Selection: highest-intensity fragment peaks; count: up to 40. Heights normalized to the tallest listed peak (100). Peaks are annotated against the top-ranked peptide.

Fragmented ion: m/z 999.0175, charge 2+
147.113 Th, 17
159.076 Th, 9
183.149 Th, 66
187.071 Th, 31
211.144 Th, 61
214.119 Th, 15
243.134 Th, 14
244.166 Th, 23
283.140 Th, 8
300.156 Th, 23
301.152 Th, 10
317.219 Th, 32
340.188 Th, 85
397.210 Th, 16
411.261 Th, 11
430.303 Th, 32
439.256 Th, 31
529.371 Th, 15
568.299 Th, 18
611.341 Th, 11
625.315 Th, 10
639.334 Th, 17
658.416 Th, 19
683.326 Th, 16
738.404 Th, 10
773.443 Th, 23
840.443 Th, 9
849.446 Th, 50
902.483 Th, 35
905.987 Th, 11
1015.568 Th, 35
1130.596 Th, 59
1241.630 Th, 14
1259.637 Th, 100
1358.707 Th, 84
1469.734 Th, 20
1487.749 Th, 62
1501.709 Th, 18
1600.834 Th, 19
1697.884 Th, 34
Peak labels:
| m/z | ion |
|---|---|
| 147.11 | y1 +K |
| 317.22 | y3 +GL |
| 430.30 | y4 +L |
| 529.37 | y5 +V |
| 658.42 | y6 +E |
| 773.44 | y7 +D |
| 902.48 | y8 +E |
| 1015.57 | y9 +L |
| 1130.60 | y10 +D |
| 1259.64 | y11 +E |
| 1358.71 | y12 +V |
| 1487.75 | y13 +E |
| 1600.83 | y14 +L |
| 1697.88 | y15 +P |
| 849.45 | y15^2 |
| 905.99 | y16^2 +L |
| 187.07 | b2 +GE |
| 300.16 | b3 +L |
| 397.21 | b4 +P |
| 639.33 | b6 +LE |
| 738.40 | b7 +V |
| 1241.63 | y11-H2O |
| 1469.73 | y13-H2O |
| 840.44 | y15-H2O^2 |
| 159.08 | a2 |
| 611.34 | a6 |
| 183.15 | internal-LP-CO |
| 211.14 | internal-LP |
| 243.13 | internal-EL |
| 340.19 | internal-ELP |
| 439.26 | internal-PLEV |
| 568.30 | internal-PLEVE |
| 683.33 | internal-PLEVED |
Candidates: {"GELPLEVEDLEDEVLGLK": "99%"}
Modified residues: none; Elemental formula: C88H145N19O33; Error: -2.4 ppm; Matched intensity: 92%; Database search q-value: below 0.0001; Protein match: C4-type zinc ribbon domain-containing protein (SAMN05192540_0260, A0A1H4JD44)

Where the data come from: This one is from Maribacter sp. MAR_2009_72. Recorded for this sample: strain: MAR_2009_72 (DSM 29384); material: cells; medium: HaHa_100V with 0.3 g/L casamino acids; treatment: galactose; dose: 2 g/L; time: harvest at OD600 0.25. Proteolysis: trypsin. Precursors were fragmented using HCD; instrument: Q Exactive HF.